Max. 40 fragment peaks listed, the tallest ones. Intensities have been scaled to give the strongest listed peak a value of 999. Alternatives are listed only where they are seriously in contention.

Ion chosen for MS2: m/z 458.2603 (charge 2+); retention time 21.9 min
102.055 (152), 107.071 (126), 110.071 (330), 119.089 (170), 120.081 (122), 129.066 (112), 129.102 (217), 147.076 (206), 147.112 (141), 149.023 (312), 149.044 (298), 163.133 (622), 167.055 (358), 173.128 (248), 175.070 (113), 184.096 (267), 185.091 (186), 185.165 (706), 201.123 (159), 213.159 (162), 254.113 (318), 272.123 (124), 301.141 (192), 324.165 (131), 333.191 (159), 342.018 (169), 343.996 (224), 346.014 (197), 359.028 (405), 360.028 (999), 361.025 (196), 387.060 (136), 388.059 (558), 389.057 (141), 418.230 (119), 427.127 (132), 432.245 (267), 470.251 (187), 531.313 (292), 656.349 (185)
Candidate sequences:
  [Acetyl]-AASLVGK[Succinyl]K	good
Precursor mass error: -1.4 ppm | Share of listed intensity explained: 15% | Backbone bonds with an ion: 5 of 7 | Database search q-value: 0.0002 | Source protein: Inosine triphosphate pyrophosphatase (Itpa, Q9D892) | Organism: Mus musculus | Precursor neutral mass: 914.506 Da | Residues the ladder does not order: A1-A2, G6-K7
Annotated peaks: 147.112 is y1, 432.245 is y3, 531.313 is y4, 185.091 is b2, 272.123 is b3, 129.102 is y1-H2O, 254.113 is b3-H2O

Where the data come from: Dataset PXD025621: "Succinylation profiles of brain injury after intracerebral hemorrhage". The sample was prepared from Mus musculus. Enzymatic digestion was performed using trypsin. The instrument was Q Exactive HF, and the fragmentation method was HCD.